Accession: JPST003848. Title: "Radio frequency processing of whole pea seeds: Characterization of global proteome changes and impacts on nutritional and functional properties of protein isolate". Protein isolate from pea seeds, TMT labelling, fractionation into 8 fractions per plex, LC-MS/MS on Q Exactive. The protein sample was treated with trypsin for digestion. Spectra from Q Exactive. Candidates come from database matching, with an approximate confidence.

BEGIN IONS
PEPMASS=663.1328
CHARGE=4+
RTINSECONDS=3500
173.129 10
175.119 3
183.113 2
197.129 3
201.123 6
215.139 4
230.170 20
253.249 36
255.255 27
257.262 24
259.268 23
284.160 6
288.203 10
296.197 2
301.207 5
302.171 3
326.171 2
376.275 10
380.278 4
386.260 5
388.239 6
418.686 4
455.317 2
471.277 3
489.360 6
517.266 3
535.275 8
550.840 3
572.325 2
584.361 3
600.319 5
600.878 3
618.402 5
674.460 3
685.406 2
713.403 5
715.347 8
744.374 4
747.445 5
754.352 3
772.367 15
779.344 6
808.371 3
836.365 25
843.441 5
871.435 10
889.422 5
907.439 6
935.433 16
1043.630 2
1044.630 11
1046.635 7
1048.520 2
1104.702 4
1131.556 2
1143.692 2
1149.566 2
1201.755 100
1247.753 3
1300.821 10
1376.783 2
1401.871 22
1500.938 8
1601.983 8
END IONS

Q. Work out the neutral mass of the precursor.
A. (m/z − 1.00728) × 4 = 2648.502 Da.

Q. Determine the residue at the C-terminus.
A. K, that is, lysine.

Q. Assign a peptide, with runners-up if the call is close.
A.
1) (+229.16)-ASM(+15.99)EN(+0.98)GVLTVTVPK(+229.16)EEIK(+229.16) (0.95)

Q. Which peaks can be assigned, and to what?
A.
- 376.275: y1
- 489.360: y2
- 618.402: y3
- 747.445: y4
- 1104.702: y5
- 1201.755: y6
- 1300.821: y7
- 1401.871: y8
- 1500.938: y9
- 1601.983: y10
- 301.207: b1
- 388.239: b2
- 535.275: b3
- 779.344: b5
- 836.365: b6
- 935.433: b7
- 1048.520: b8
- 1149.566: b9
- 471.277: b3-CH4SO
- 517.266: b3-H2O
- 600.319: b4-CH4SO
- 715.347: b5-CH4SO
- 772.367: b6-CH4SO
- 871.435: b7-CH4SO
- 1131.556: b9-H2O
- 808.371: a6
- 907.439: a7
- 173.129: internal TV-CO
- 183.113: internal TV-H2O
- 197.129: internal VP
- 201.123: internal TV
- 215.139: internal LT
- 284.160: internal TVT-H2O
- 302.171: internal TVT
- 455.317: internal PK(+229.16)
- 584.361: internal PK(+229.16)E
- 713.403: internal PK(+229.16)EE
- 230.170: cleaved tag

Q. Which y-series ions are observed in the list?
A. y1, y2, y3, y4, y5, y6, y7, y8, y9 and y10.

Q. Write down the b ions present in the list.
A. b1, b2, b3, b5, b6, b7, b8 and b9.